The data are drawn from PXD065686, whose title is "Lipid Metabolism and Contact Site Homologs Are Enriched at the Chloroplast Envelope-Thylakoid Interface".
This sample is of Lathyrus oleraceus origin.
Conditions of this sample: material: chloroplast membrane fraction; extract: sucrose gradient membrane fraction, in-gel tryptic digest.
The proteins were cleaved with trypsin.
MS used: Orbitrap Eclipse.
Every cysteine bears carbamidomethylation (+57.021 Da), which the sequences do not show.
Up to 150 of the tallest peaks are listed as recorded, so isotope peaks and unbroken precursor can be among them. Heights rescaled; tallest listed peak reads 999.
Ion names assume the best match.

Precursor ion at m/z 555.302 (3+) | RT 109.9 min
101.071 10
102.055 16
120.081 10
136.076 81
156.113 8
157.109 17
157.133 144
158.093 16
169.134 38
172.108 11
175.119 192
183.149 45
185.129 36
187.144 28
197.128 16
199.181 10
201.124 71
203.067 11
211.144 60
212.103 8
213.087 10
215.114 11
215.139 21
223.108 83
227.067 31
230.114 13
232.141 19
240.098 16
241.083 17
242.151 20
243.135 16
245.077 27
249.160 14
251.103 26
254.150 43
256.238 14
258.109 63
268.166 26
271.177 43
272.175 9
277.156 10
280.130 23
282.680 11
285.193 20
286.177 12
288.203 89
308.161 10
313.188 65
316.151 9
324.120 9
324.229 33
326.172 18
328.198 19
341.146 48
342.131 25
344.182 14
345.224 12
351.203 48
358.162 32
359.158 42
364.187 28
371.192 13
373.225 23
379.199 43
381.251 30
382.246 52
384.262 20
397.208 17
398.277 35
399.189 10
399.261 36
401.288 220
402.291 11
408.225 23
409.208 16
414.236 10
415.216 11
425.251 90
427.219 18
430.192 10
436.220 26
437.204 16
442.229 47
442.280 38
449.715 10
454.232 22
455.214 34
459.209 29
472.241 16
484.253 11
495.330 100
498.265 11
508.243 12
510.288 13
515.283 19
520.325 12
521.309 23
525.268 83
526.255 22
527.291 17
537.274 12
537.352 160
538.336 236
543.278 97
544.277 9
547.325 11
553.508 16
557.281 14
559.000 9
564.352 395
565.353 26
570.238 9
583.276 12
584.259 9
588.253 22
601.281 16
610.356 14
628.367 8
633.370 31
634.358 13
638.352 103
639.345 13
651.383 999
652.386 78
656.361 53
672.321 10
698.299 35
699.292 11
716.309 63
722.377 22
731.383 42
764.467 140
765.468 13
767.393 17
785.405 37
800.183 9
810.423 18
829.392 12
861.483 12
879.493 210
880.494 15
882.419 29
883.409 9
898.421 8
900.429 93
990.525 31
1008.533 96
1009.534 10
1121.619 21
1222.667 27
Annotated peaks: [(651.383, "y5"), (564.352, "y4"), (401.288, "y3"), (879.493, "y7"), (175.119, "y1"), (157.133, "a2"), (764.467, "y6"), (638.352, "b6-H2O"), (543.278, "b5"), (1008.533, "y8"), (900.429, "b8"), (288.203, "y2"), (525.268, "b5-H2O"), (223.108, "internal SY-CO"), (136.076, "Imm-Y"), (652.386, "y5 13C"), (201.124, "internal IS"), (313.188, "b3"), (258.109, "internal QE"), (656.361, "b6"), (341.146, "internal QET-H2O"), (442.229, "b4"), (271.177, "y2-NH3"), (731.383, "y12-H2O(2+)"), (359.158, "internal QET"), (785.405, "b7"), (185.129, "b2"), (358.162, "internal LED"), (990.525, "y8-H2O"), (633.370, "y5-H2O"), (227.067, "internal ED-H2O"), (882.419, "b8-H2O"), (459.209, "internal TLED"), (364.187, "internal ISY"), (187.144, "internal TL-CO"), (1222.667, "y10"), (245.077, "internal ED"), (565.353, "y4 13C"), (251.103, "internal SY"), (526.255, "b5-NH3"), (215.139, "internal TL"), (1121.619, "y9"), (242.151, "internal IQ"), (384.262, "y3-NH3"), (285.193, "a3"), (515.283, "a5"), (326.172, "internal ETL-H2O"), (767.393, "b7-H2O"), (157.109, "y1-H2O"), (472.241, "internal IQET"), (243.135, "internal LE"), (158.093, "y1-NH3"), (240.098, "internal QE-H2O"), (197.128, "internal TL-H2O"), (102.055, "Imm-E"), (880.494, "y7 13C"), (344.182, "internal ETL"), (249.160, "internal YL-CO"), (765.468, "y6 13C"), (230.114, "internal QE-CO"), (634.358, "y5-NH3"), (371.192, "internal IQE"), (861.483, "y7-H2O"), (282.680, "y4(2+)"), (402.291, "y3 13C"), (547.325, "y4-NH3"), (414.236, "a4"), (1009.534, "y8 13C"), (101.071, "Imm-Q"), (277.156, "internal YL"), (316.151, "internal DIS"), (544.277, "b5 13C"), (883.409, "b8-NH3"), (628.367, "a6")]
Possible identities:
#1 AIQETLEDISYLLR (0.99)
PTMs: none
Formula: C74H122N18O25
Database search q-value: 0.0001
Organism: Pisum sativum
Neutral mass: 1662.884 Da